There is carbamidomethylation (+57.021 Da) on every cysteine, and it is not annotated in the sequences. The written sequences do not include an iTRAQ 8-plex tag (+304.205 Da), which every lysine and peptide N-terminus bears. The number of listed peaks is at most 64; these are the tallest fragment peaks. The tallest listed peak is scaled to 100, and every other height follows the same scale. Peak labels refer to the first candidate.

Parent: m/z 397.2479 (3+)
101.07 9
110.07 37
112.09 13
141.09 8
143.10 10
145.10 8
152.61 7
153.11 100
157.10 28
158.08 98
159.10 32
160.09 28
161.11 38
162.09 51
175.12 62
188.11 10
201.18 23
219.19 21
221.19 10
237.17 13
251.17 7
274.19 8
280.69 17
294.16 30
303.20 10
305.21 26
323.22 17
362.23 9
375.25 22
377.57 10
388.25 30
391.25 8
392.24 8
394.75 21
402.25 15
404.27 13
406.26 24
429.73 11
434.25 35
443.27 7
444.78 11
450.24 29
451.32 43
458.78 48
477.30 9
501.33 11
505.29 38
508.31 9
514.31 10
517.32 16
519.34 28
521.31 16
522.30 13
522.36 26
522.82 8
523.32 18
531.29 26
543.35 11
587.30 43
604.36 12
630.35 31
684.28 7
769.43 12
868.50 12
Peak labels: 175.12: y1, 458.78: b5²⁺, 630.35: y5, 531.29: y4, 305.21: cleaved tag, 394.75: b4²⁺, 280.69: b2²⁺, 402.25: y3, 112.09: immonium R-NH3, 404.27: b1, 769.43: y6-NH3, 543.35: b2-NH3, 101.07: immonium Q, 508.31: b6²⁺, 274.19: y2, 391.25: precursor-H2O³⁺
Candidate: VRVEQVR (near certain)
Mods: only the fixed ones | Error: -2.3 ppm | Matched intensity: 23% | Backbone bonds with an ion: 6 of 6 | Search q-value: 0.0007 | Protein: Phosphoinositide phospholipase C (PHATRDRAFT_49771, B7GBU7) | Residues: 800-806 | Species: Phaeodactylum tricornutum | Precursor neutral mass: 1188.722 Da

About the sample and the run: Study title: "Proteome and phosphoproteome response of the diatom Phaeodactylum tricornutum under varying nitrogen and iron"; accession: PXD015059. The sample material stems from Phaeodactylum tricornutum. Recorded for this sample: material: cells. The proteins had been digested by trypsin. The instrument was LTQ Orbitrap Velos.